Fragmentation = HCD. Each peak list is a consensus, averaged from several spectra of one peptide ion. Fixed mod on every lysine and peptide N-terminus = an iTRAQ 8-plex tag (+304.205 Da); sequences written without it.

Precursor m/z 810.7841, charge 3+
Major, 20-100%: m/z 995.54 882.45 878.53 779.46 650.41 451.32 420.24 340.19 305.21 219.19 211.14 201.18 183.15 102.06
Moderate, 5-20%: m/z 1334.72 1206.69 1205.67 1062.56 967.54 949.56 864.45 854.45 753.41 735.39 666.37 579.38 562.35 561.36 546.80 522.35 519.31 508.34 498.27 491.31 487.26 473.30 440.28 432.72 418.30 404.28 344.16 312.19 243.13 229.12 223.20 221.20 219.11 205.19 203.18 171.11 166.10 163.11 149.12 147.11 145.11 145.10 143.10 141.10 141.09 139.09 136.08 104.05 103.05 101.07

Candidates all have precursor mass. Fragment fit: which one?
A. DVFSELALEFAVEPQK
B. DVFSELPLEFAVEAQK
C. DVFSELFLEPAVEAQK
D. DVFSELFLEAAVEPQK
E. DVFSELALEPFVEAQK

B, sequence DVFSELPLEFAVEAQK.

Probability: 0.99
Identified fragments: 451.32: y1; 579.38: y2; 650.41: y3; 779.46: y4; 878.53: y5; 949.56: y6; 420.24: b1; 519.31: b2; 666.37: b3; 753.41: b4; 882.45: b5; 995.54: b6; 1205.67: b8; 1334.72: b9; 561.36: y2-H2O; 562.35: y2-NH3; 735.39: b4-H2O; 864.45: b5-H2O; 491.31: a2; 854.45: a5; 967.54: a6; 171.11: int. AV; 183.15: int. LP-CO; 211.14: int. LP; 219.11: int. FA; 229.12: int. VE; 243.13: int. EL; 340.19: int. ELP; 487.26: int. PLEF; 101.07: imm(Q); 102.06: imm(E); 305.21: tag ion